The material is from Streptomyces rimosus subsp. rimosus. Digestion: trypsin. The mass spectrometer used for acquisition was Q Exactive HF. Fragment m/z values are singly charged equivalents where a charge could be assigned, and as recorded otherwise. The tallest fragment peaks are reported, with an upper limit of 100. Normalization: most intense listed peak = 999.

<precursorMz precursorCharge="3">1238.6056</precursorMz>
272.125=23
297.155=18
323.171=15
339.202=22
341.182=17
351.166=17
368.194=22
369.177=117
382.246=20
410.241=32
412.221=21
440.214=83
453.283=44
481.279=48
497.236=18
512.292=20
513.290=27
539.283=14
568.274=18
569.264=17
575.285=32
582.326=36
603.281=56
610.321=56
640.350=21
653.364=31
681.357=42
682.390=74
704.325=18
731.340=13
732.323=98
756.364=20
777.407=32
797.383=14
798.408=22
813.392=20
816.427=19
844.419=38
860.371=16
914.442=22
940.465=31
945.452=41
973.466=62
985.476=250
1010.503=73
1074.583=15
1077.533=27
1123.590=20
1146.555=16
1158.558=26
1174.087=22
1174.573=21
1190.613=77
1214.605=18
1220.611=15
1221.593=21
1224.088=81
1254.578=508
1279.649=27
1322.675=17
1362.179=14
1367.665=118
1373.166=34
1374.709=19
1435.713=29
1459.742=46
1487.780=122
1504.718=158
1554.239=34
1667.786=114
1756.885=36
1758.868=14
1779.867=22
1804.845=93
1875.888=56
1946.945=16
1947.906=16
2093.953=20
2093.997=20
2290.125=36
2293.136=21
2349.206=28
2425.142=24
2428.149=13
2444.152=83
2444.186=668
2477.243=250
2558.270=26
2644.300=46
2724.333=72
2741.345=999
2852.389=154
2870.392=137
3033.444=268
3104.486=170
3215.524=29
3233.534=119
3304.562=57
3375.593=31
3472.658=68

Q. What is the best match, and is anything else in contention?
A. AGLPAAEAYEPSLPGPVFAAHYHLPGDATGPYTYGR
Match probability: 0.99

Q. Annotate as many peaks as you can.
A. 2741.35 y26+, 2444.19 y23+, 1254.58 y12+, 3033.44 y28+, 985.48 y9+, 3104.49 y29+, 1504.72 y14+, 2852.39 y27-H2O+, 2870.39 y27+, 3233.53 y30+, 1367.67 b14+, 369.18 internal-PAAE, 1667.79 y15+, 1804.85 y16+, 440.21 internal-PAAEA, 2724.33 y26-NH3+, 3472.66 y33+, 973.47 b10+, 3304.56 y31+, 603.28 internal-PAAEAY, 1875.89 y17+, 610.32 b7+, 481.28 b6+, 2644.30 y25+, 453.28 a6+, 681.36 b8+, 844.42 b9+, 2290.13 y21+, 582.33 a7+, 410.24 b5+, 3375.59 y32+, 653.36 a8+, 1435.71 y27++, 3215.52 y30-H2O+, 272.13 internal-AAE, 339.20 b4+, 1174.09 b23++, 914.44 y8+, 2094.00 y19+, 813.39 y7+, 382.25 a5+, 756.36 y6+, 816.43 a9+, 1322.68 y25++, 1946.95 y18+, 1362.18 y26-H2O++

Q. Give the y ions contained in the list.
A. y6, y7, y8, y9, y12, y14, y15, y16, y17, y18, y19, y21, y23, y25, y26, y27, y28, y29, y30, y31, y32 and y33.

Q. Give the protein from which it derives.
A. Cystathionine gamma-synthase (metB2, A0ABY3Z475), residues 11 to 46.

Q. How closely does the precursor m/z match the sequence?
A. Computed m/z 1238.6056, giving 0.0 ppm error.

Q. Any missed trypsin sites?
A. No.